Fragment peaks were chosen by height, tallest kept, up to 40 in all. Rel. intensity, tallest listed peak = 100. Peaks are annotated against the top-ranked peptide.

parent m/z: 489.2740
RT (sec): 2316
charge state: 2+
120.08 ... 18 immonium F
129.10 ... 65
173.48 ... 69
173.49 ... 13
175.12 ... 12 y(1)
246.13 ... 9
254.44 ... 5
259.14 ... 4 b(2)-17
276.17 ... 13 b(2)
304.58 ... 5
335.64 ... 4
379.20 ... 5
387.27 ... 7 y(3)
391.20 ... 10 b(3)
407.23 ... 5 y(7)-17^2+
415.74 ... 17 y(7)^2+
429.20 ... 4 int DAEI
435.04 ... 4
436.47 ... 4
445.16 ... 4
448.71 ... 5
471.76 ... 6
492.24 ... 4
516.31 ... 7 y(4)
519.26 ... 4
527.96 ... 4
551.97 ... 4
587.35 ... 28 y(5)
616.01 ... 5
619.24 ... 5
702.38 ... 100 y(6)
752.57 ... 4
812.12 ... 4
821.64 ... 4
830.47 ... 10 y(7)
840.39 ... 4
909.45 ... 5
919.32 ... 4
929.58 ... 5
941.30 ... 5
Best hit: FKDAEIVR - secure
Modified residues: none
Elemental formula: C44H72N12O13
Theoretical neutral mass: 976.5342 Da
Intensity explained: 47%
Backbone bonds with an ion: 6 of 7
Organism: Chlamydomonas reinhardtii
Order not fixed by the main ion series: I6-V7

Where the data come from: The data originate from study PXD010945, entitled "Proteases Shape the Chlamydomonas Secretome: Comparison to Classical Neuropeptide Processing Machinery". The sample originates from Chlamydomonas reinhardtii. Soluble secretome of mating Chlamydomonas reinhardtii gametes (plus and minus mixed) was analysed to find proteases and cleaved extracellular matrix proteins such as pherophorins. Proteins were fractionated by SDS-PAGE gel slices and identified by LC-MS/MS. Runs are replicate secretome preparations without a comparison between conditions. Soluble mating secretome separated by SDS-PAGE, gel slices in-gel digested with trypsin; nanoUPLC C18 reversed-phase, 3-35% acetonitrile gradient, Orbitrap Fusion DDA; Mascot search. The sample: material: soluble secretome of mating gametes; extract: SDS-PAGE gel slice, tryptic digest. Digestion was done with trypsin. The instrument was Orbitrap Fusion, and the fragmentation method was HCD.